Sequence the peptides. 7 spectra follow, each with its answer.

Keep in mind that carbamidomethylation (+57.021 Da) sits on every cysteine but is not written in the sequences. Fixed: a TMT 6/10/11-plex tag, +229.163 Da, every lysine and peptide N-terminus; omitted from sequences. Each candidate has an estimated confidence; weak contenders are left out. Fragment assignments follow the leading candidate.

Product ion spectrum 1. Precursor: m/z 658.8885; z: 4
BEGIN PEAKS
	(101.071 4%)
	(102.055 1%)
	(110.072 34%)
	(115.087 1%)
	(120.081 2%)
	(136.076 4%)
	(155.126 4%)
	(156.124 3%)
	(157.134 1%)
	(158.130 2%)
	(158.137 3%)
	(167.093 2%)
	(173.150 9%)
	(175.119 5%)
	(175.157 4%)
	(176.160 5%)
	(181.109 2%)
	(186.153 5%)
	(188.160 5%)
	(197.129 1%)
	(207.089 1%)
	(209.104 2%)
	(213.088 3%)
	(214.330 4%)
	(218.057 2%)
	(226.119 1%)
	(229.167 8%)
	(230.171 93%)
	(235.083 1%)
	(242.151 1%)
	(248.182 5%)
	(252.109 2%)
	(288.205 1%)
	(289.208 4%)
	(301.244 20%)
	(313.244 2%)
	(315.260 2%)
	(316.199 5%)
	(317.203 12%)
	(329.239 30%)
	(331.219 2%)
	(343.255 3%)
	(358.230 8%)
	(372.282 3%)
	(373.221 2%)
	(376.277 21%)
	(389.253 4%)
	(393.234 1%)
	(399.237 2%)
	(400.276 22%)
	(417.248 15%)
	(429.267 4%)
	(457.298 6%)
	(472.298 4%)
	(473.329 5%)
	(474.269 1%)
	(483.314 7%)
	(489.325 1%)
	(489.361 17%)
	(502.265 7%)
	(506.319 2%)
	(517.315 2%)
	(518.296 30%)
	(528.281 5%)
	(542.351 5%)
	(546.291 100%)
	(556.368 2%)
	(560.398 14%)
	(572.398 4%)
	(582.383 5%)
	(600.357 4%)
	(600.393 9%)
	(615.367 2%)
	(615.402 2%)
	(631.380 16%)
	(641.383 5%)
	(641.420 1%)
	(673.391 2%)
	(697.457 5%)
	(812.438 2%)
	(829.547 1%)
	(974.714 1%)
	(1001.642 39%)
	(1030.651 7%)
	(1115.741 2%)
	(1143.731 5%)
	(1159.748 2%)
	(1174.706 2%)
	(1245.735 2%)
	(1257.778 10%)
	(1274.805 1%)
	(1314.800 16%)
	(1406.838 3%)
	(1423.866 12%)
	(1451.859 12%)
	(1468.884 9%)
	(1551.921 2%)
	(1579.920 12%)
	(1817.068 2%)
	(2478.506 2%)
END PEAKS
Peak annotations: 101.071 [imm(Q)], 102.055 [imm(E)], 110.072 [imm(H)], 230.171 [intact tag], 358.230 [b1+], 376.277 [y1+], 429.267 [b2+], 489.361 [y2+], 542.351 [b3+], 560.398 [y3+], 673.391 [b4+], 697.457 [y4+], 1030.651 [b5+], 1115.741 [a6+], 1143.731 [b6+], 1257.778 [b7+], 1314.800 [b8+], 1423.866 [a9+], 1451.859 [b9+], 1551.921 [a10+], 1579.920 [b10+]
Candidate peptides:
* QAIMKLNGHQLENHALK | 99%
PTMs: only the fixed ones
Formula: C108[13C]12H201N30[15N]3O30S
Calculated mass: 2631.5251 Da
Bond coverage: 14 of 16
Protein's organism: Homo sapiens
Observed mass: 2631.525 Da

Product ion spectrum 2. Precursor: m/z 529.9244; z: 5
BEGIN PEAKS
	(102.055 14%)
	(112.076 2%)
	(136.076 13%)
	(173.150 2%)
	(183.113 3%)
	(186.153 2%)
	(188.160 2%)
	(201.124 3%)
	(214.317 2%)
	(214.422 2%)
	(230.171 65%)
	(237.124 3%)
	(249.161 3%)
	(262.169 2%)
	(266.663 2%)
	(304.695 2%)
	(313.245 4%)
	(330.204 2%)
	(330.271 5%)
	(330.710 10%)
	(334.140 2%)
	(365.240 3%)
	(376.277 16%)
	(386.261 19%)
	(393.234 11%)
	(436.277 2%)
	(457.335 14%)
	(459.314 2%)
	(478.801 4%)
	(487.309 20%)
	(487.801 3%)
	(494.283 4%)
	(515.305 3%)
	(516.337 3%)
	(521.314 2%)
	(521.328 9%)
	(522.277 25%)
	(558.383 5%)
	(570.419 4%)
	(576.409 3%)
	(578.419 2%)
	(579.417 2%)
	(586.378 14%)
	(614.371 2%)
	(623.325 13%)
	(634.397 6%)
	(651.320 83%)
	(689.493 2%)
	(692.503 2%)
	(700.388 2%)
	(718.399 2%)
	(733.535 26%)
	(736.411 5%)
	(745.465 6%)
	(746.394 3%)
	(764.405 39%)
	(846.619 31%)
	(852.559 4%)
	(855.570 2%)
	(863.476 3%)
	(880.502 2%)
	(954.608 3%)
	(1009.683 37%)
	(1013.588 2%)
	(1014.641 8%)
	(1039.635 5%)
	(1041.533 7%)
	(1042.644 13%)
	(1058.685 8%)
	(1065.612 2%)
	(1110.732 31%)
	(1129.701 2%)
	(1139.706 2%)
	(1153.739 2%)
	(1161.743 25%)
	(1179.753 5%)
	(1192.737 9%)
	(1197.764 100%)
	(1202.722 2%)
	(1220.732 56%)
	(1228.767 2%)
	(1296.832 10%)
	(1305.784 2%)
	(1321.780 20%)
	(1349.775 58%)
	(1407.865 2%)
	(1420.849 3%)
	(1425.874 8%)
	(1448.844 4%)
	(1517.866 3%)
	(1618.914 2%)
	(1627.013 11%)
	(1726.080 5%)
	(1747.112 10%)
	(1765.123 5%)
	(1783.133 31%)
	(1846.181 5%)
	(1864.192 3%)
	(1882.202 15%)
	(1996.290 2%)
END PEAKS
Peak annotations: 102.055 [imm(E)], 136.076 [imm(Y)], 230.171 [intact tag], 365.240 [a1+], 376.277 [y1+], 393.234 [b1+], 457.335 [int(VK)], 459.314 [int(KE-CO)], 487.309 [int(KE)], 494.283 [a2+], 522.277 [b2+], 570.419 [int(IVK)], 586.378 [int(VKE)], 623.325 [a3+], 651.320 [b3+], 733.535 [y2+], 736.411 [a4+], 746.394 [b4-H2O+], 764.405 [b4+], 846.619 [y3+], 863.476 [b5+], 1009.683 [y4+], 1110.732 [y5+], 1179.753 [y6-H2O+], 1192.737 [a6+], 1197.764 [y6+], 1202.722 [b6-H2O+], 1220.732 [b6+], 1296.832 [y7+], 1321.780 [a7+], 1349.775 [b7+], 1407.865 [y8-H2O+], 1420.849 [a8+], 1425.874 [y8+], 1448.844 [b8+], 1517.866 [b9-H2O+], 1618.914 [b10-H2O+], 1765.123 [y9-H2O+], 1783.133 [y9+], 1864.192 [y10-H2O+], 1882.202 [y10+]
Candidate peptides:
* YEEIVKEVSTYIKK | 99%
PTMs: only the fixed ones
Formula: C112[13C]16H209N21[15N]4O33
Calculated mass: 2644.5863 Da
Bond coverage: 13 of 13
Observed mass: 2644.586 Da

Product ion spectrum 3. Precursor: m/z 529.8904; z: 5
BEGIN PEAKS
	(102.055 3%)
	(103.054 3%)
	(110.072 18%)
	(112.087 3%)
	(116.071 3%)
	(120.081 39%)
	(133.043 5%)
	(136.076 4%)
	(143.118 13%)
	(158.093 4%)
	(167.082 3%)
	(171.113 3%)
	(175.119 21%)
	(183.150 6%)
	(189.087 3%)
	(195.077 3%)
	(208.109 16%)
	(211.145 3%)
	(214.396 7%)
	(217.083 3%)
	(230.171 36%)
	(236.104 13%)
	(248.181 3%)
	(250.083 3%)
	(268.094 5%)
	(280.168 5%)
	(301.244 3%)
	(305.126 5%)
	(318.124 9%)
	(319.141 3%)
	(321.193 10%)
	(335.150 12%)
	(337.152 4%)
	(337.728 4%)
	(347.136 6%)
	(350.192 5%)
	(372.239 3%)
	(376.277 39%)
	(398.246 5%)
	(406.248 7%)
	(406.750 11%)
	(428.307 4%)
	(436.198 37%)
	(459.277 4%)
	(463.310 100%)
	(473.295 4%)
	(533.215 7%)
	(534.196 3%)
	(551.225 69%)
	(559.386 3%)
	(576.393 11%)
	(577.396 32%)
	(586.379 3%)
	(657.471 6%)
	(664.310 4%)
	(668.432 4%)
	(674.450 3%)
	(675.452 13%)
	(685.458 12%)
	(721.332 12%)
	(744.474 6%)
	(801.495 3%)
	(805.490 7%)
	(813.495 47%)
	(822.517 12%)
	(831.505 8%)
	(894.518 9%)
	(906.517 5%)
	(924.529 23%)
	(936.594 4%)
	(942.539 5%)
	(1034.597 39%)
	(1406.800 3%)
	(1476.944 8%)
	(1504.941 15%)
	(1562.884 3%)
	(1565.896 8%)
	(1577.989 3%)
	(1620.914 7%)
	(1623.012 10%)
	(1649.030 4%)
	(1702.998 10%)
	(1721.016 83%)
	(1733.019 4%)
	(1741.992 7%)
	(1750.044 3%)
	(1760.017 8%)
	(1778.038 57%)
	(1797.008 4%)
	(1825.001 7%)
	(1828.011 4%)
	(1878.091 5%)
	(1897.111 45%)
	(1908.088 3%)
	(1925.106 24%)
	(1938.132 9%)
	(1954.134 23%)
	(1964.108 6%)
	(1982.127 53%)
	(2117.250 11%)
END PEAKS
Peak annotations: 110.072 [imm(H)], 112.087 [imm(R-NH3)], 120.081 [imm(F)], 133.043 [imm(C(cam))], 143.118 [int(GI-CO)], 158.093 [y1-NH3+], 171.113 [int(GI)], 175.119 [y1+], 189.087 [int(TD-CO)], 217.083 [int(TD)], 230.171 [intact tag], 301.244 [a1+], 318.124 [y2-NH3+], 335.150 [y2+], 428.307 [b2+], 436.198 [y3+], 533.215 [y4-H2O+], 534.196 [y4-NH3+], 551.225 [y4+], 586.379 [int(DLK)], 664.310 [y5+], 668.432 [b4-NH3+], 685.458 [b4+], 721.332 [y6+], 805.490 [b5-NH3+], 822.517 [b5+], 1034.597 [b7+], 1476.944 [a9+], 1504.941 [b9+], 1702.998 [b11-H2O+], 1721.016 [b11+], 1750.044 [a12+], 1760.017 [b12-H2O+], 1778.038 [b12+], 1897.111 [a13+], 1908.088 [b13-NH3+], 1925.106 [b13+], 1954.134 [a14+], 1964.108 [b14-H2O+], 1982.127 [b14+]
Candidate peptides:
* VVTRHPDLKTDGFGIDTCR | 99%
PTMs: only the fixed ones
Formula: C109[13C]8H191N31[15N]2O34S
Calculated mass: 2644.4161 Da
Bond coverage: 13 of 18
Protein's organism: Homo sapiens
Observed mass: 2644.416 Da

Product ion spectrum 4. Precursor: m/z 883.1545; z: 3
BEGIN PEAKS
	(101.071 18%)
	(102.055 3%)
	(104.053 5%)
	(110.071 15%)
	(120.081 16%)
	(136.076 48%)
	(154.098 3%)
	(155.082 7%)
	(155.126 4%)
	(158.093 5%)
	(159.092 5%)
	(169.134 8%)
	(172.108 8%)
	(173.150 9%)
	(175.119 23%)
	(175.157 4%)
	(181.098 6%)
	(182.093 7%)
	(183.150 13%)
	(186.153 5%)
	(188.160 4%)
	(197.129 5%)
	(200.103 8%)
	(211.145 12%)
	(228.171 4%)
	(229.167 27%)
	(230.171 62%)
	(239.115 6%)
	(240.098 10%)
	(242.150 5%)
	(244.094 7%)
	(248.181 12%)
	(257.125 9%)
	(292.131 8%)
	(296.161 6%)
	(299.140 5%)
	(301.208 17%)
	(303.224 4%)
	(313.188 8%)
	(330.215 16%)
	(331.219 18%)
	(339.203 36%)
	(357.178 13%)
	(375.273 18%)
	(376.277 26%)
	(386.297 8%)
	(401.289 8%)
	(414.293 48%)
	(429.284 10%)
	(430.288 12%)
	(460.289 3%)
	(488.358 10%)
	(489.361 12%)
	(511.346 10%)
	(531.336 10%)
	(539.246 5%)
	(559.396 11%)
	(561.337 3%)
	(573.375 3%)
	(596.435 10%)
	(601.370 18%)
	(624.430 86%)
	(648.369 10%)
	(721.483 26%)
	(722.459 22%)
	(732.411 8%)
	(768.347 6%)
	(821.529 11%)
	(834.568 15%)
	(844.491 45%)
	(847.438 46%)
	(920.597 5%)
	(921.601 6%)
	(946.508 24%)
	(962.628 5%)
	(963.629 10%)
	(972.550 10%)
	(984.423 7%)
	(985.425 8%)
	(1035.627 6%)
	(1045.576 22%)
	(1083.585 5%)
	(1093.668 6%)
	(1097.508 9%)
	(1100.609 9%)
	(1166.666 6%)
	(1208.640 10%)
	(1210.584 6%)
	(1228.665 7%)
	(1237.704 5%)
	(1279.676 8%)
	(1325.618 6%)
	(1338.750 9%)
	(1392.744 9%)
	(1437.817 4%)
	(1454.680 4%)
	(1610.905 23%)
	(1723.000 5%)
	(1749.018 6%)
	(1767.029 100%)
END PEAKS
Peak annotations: 101.071 [imm(Q)], 104.053 [imm(M)], 136.076 [imm(Y)], 158.093 [y1-NH3+], 175.119 [y1+], 230.171 [intact tag], 301.208 [b1+], 339.203 [int(PIQ)], 386.297 [a2+], 414.293 [b2+], 460.289 [y4+], 511.346 [b3+], 561.337 [y5+], 596.435 [a4+], 624.430 [b4+], 648.369 [y6+], 721.483 [b5+], 834.568 [b6+], 844.491 [y8+], 962.628 [b7+], 972.550 [y9+], 1083.585 [y10-NH3+], 1093.668 [b8+], 1100.609 [y10+], 1228.665 [y11+]
Candidate peptides:
* AIPLPIQMYYQQQPVSTSVVR | 99%
PTMs: only the fixed ones
Formula: C118[13C]4H196N29[15N]O33S
Calculated mass: 2646.4406 Da
Bond coverage: 16 of 20
Protein's organism: Homo sapiens
Observed mass: 2646.442 Da

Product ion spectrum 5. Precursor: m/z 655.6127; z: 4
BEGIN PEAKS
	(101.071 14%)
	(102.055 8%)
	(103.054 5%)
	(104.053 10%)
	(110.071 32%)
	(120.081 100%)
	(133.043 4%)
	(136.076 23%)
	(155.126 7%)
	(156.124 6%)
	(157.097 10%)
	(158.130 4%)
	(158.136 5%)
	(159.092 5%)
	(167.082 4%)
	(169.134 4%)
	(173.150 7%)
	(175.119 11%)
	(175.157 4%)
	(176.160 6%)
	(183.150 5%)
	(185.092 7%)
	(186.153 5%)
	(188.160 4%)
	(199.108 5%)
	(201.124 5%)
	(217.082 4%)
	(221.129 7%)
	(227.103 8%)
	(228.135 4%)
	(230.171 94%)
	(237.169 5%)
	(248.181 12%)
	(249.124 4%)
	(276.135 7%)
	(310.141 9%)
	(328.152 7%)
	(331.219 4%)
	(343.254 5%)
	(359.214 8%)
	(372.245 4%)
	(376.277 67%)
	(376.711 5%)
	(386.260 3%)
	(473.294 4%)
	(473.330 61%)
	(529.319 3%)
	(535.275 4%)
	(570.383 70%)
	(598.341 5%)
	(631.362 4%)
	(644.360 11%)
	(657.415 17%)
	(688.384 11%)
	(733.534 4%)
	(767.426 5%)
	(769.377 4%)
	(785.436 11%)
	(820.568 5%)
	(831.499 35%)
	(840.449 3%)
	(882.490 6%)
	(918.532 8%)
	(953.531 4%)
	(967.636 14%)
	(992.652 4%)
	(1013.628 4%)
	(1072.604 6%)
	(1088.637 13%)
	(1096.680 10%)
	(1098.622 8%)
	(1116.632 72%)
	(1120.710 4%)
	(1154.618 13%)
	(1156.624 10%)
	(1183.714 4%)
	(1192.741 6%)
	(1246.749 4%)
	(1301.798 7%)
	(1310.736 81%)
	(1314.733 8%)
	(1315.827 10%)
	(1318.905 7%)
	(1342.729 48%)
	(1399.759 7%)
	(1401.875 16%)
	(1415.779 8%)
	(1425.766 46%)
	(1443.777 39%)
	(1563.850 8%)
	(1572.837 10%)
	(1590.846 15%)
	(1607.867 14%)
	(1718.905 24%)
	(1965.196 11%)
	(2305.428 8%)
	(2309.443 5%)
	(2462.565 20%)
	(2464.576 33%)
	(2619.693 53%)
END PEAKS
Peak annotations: 101.071 [imm(Q)], 102.055 [imm(E)], 104.053 [imm(M)], 120.081 [imm(F)], 157.097 [int(SP-CO)], 167.082 [int(SP-H2O)], 185.092 [int(SP)], 199.108 [int(PT)], 201.124 [int(LS)], 221.129 [int(TF-CO)], 227.103 [int(PE)], 230.171 [intact tag], 237.169 [y2++], 249.124 [int(TF)], 276.135 [int(FQ)], 310.141 [int(TPE-H2O)], 328.152 [int(TPE)], 331.219 [a1+], 359.214 [b1+], 376.277 [y1+], 473.294 [int(KD)], 473.330 [y2+], 570.383 [y3+], 598.341 [b7-H2O++], 657.415 [y4+], 831.499 [b3+], 918.532 [b4+], 1088.637 [a6+], 1098.622 [b6-H2O+], 1116.632 [b6+], 1314.733 [a8+], 1342.729 [b8+], 1415.779 [a9+], 1425.766 [b9-H2O+], 1443.777 [b9+], 1572.837 [b10-H2O+], 1590.846 [b10+], 1718.905 [b11+]
Candidate peptides:
* EKDSPTPETFQMLSPPK | 99%
PTMs: only the fixed ones
Formula: C109[13C]12H194N23[15N]3O35S
Calculated mass: 2618.4234 Da
Bond coverage: 12 of 16
Observed mass: 2618.422 Da

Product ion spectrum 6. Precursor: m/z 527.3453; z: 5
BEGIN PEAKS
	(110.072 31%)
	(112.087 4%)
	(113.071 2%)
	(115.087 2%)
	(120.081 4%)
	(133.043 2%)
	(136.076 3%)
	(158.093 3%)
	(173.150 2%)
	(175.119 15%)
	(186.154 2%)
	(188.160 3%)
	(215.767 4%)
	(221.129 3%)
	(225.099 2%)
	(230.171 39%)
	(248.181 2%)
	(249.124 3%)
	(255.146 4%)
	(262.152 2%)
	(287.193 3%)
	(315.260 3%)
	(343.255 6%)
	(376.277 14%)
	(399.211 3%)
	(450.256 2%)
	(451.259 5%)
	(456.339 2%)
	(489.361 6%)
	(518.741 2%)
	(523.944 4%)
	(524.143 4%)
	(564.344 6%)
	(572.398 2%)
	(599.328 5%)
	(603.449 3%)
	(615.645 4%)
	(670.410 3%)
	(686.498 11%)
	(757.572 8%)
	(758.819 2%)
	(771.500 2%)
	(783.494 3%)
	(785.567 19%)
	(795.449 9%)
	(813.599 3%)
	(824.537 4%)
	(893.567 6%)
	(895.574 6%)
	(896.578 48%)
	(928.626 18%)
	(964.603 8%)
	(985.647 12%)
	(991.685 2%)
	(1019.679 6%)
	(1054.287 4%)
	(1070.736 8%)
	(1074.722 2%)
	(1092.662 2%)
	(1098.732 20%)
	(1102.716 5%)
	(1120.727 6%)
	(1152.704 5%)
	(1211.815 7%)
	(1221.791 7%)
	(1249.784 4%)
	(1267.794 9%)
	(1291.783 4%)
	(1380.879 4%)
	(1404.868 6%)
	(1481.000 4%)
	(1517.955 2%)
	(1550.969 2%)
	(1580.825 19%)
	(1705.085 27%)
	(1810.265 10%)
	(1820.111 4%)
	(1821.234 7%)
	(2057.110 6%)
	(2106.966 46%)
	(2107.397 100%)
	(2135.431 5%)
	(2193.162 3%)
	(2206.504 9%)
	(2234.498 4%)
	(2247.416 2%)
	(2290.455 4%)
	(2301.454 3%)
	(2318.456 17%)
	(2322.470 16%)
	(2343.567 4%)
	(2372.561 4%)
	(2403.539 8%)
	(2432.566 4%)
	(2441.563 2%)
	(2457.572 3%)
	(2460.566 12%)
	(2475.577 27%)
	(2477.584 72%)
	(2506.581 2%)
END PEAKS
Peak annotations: 110.072 [imm(H)], 112.087 [imm(R-NH3)], 158.093 [y1-NH3+], 175.119 [y1+], 230.171 [intact tag], 262.152 [y2+], 315.260 [a1+], 343.255 [b1+], 399.211 [y3+], 456.339 [b2+], 523.944 [precursor-NH3^5], 524.143 [precursor-NH3^5 isotope], 599.328 [y5+], 795.449 [y7+], 813.599 [b3+], 824.537 [y12++], 928.626 [b4+], 985.647 [b5+], 1070.736 [a6+], 1098.732 [b6+], 1152.704 [y8+], 1211.815 [b7+], 1291.783 [y9-NH3+], 1404.868 [y10-NH3+], 1481.000 [b9+], 1517.955 [y11-NH3+], 1705.085 [y13+], 1820.111 [y14+], 1821.234 [b10-NH3+], 2135.431 [b13+], 2206.504 [a14+], 2234.498 [b14+], 2290.455 [y16+], 2441.563 [b16-NH3+]
Candidate peptides:
* LIKDGLIIRKPVTVHSR | 99%
PTMs: only the fixed ones
Formula: C112[13C]12H217N30[15N]3O28
Calculated mass: 2631.6884 Da
Bond coverage: 14 of 16
Protein's organism: Homo sapiens
Observed mass: 2631.690 Da

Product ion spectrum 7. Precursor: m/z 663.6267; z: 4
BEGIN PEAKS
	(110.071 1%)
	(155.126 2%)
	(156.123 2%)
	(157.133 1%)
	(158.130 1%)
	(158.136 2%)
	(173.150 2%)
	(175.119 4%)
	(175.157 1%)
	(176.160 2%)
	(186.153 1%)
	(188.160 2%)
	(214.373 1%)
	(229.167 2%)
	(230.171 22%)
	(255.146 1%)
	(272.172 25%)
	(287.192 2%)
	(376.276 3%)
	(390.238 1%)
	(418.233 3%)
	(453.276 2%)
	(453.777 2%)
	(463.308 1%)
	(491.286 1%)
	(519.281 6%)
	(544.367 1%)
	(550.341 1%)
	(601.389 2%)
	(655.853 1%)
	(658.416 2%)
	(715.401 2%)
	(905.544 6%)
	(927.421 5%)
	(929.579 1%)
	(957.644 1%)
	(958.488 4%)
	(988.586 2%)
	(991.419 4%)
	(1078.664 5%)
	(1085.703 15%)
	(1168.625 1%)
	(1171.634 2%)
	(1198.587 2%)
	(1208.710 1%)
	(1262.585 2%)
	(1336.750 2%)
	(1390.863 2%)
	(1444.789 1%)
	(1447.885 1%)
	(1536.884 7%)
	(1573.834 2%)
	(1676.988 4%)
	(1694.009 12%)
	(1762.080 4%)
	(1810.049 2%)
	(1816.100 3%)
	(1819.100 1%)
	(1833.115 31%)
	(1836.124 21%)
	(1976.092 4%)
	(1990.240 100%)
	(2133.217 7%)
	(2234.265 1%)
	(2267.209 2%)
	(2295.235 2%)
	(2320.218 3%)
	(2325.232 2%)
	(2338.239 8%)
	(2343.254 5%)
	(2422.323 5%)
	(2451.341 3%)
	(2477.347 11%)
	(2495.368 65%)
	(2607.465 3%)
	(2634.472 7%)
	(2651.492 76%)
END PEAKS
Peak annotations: 230.171 [intact tag], 287.192 [b1+], 376.276 [y1+], 390.238 [a2+], 418.233 [b2+], 463.308 [y2+], 491.286 [a3+], 519.281 [b3+], 550.341 [y3+], 715.401 [b5+], 958.488 [b7+], 1078.664 [y6+], 1336.750 [y8+], 1444.789 [b9+], 1573.834 [b10+], 1676.988 [y9-NH3+], 1694.009 [y9+], 2133.217 [y13+], 2234.265 [y14+], 2651.492 [precursor+]
Candidate peptides:
* GMTPVQDKEEGKNSSK | 90%
PTMs: only the fixed ones
Formula: C102[13C]16H199N25[15N]4O36S
Calculated mass: 2650.4771 Da
Bond coverage: 11 of 15
Protein's organism: Homo sapiens
Observed mass: 2650.478 Da

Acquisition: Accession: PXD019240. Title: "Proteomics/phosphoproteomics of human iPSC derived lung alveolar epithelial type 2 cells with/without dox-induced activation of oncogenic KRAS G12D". The sample derives from Homo sapiens. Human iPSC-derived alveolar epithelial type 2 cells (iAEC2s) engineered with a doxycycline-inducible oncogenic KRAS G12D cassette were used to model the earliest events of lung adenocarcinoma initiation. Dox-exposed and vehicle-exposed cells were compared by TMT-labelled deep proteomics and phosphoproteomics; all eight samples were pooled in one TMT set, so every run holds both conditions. Digestion was done with trypsin. Instrument = Q Exactive HF-X. The software merged each recognised isotope cluster into one peak at charge 1.